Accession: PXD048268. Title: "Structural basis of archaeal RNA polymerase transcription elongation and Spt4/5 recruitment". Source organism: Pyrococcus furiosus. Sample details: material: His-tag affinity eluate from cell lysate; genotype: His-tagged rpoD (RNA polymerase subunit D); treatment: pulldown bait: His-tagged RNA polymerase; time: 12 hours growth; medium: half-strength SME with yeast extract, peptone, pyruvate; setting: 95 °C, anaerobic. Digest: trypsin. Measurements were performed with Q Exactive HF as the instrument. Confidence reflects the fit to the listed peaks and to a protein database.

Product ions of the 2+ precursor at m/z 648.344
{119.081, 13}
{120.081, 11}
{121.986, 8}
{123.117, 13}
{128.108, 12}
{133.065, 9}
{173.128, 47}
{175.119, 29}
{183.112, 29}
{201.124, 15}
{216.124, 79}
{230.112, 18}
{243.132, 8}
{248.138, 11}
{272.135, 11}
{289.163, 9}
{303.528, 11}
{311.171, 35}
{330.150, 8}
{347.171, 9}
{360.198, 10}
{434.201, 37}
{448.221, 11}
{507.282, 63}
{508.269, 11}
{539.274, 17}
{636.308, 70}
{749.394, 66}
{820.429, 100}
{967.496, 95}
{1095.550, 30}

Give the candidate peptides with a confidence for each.
VTQFALEFANR (prob. 0.99)

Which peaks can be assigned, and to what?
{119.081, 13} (n/a)
{120.081, 11} (F immonium)
{121.986, 8} (n/a)
{123.117, 13} (n/a)
{128.108, 12} (n/a)
{133.065, 9} (n/a)
{173.128, 47} (a2)
{175.119, 29} (y1)
{183.112, 29} (b2-H2O)
{201.124, 15} (b2)
{216.124, 79} (n/a)
{230.112, 18} (internal TQ)
{243.132, 8} (internal LE)
{248.138, 11} (n/a)
{272.135, 11} (y2-NH3)
{289.163, 9} (y2)
{303.528, 11} (n/a)
{311.171, 35} (b3-H2O)
{330.150, 8} (n/a)
{347.171, 9} (internal QFA)
{360.198, 10} (y3)
{434.201, 37} (n/a)
{448.221, 11} (internal TQFA)
{507.282, 63} (n/a)
{508.269, 11} (n/a)
{539.274, 17} (y9-H2O^2)
{636.308, 70} (y5)
{749.394, 66} (y6)
{820.429, 100} (y7)
{967.496, 95} (y8)
{1095.550, 30} (y9)

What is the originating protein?
Methionine synthase (metE, Q8TH63), residues 228 to 238.

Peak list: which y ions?
y1, y2, y3, y5, y6, y7, y8 and y9.

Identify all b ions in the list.
b2.

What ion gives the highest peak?
The m/z 820.429 peak is y7, meaning the last 7 residues (ALEFANR), charge 1+.